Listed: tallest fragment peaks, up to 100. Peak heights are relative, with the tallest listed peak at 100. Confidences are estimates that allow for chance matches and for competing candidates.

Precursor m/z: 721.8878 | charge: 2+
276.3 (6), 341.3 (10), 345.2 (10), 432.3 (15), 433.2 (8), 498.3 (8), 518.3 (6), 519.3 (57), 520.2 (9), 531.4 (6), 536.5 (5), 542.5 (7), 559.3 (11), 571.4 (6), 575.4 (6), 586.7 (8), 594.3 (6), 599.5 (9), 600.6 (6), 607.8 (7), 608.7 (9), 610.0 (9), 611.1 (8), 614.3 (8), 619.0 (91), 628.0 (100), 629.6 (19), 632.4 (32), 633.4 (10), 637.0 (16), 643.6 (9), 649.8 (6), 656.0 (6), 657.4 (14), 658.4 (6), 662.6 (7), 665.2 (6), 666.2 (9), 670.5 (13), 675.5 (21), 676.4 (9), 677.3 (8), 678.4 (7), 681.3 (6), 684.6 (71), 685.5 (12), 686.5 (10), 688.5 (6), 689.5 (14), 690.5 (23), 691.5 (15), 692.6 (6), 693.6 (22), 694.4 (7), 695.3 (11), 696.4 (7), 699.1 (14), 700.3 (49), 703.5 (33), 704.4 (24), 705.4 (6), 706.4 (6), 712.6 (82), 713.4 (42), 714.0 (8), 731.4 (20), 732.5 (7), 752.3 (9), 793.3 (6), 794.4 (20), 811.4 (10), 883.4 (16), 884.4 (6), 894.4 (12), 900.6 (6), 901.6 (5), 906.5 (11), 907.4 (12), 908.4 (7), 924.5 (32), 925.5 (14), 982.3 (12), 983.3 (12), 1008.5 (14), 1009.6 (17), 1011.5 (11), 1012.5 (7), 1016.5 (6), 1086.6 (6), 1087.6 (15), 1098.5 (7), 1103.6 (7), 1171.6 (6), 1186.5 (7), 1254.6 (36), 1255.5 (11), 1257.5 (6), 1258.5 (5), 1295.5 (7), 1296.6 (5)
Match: GITYNYVISSRLG
How sure: 0.99
Modified residues: none; Chemical formula: C65H103N17O20; Theoretical neutral mass: 1441.7565 Da; Mass error: +3.1 ppm; Matched intensity: 46%; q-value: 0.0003; Observed mass: 1441.761 Da; Stretches of unproven order: L12-G13
Fragment annotation:
ion	m/z
y3	345.2
y4	432.3
y5	519.3
y6	632.4
y7	731.4
y8	894.4
y9	1008.5
y10	1171.6
y11++	637.0
y12++	693.6
b7	811.4
b8	924.5
b9	1011.5
b10	1098.5
b11	1254.6
b5-H2O	531.4
b6-NH3	695.3
b7-H2O	793.3
b7-NH3	794.4
b8-H2O	906.5
b8-NH3	907.4
b11++ or y11-H2O++	628.0
b12++ or y12-H2O++	684.6
precursor-H2O++	712.6
y5 M+1	520.2
y6 M+1	633.4
y7 M+1	732.5
b8-NH3 M+1	908.4
b8 M+1	925.5
b9 M+1	1012.5
b11 M+1	1255.5

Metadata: Conditions of this sample: run type: standard; material: synthetic tryptic peptide pool. Mass spectrometer Orbitrap Fusion ETD, fragmentation CID. Fragment m/z values are accurate only to about 0.5. The peptides are synthetic standards.